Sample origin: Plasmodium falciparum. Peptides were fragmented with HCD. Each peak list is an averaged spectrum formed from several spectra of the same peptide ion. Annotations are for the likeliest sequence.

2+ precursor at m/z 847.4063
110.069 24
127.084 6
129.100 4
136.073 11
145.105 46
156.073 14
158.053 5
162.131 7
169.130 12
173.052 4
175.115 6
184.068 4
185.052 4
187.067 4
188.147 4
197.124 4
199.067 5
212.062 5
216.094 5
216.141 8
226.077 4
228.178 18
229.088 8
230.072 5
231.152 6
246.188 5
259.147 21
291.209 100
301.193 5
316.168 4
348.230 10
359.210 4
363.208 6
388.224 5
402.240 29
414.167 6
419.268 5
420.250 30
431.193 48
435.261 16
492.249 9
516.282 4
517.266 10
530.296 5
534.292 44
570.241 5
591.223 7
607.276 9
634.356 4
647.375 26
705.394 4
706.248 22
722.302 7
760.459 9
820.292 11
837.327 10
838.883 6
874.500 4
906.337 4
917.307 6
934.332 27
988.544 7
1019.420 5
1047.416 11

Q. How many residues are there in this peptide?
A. Its length is 12 residues.

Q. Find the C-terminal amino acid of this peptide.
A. It is lysine (K).

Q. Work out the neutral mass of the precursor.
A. Neutral mass: 1692.798 Da; formula: (m/z − 1.00728) × 2.

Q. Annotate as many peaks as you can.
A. 291.209 [y1 +K(itraq4)], 420.250 [y2 +E], 534.292 [y3 +N], 647.375 [y4 +L], 760.459 [y5 +L], 874.500 [y6 +N], 988.544 [y7 +N], 259.147 [b1 +(itraq4)-N], 316.168 [b2 +G], 431.193 [b3 +D], 591.223 [b4 +C(cam)], 706.248 [b5 +D], 820.292 [b6 +N], 934.332 [b7 +N], 1047.416 [b8 +L], 402.240 [y2-H2O], 516.282 [y3-H2O], 517.266 [y3-NH3], 414.167 [b3-NH3], 917.307 [b7-NH3], 231.152 [a1], 906.337 [a7], 1019.420 [a8], 838.883 [parent-NH3 2+], 173.052 [GD internal], 229.088 [NN internal], 230.072 [DN internal], 145.105 [whole tag]

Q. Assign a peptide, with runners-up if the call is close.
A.
1) (itraq4)-NGDC(cam)DNNLLNEK(itraq4) [0.99]

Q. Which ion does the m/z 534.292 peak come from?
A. m/z 534.292 is due to y3, that is, the last 3 residues (NEK), charge 1+.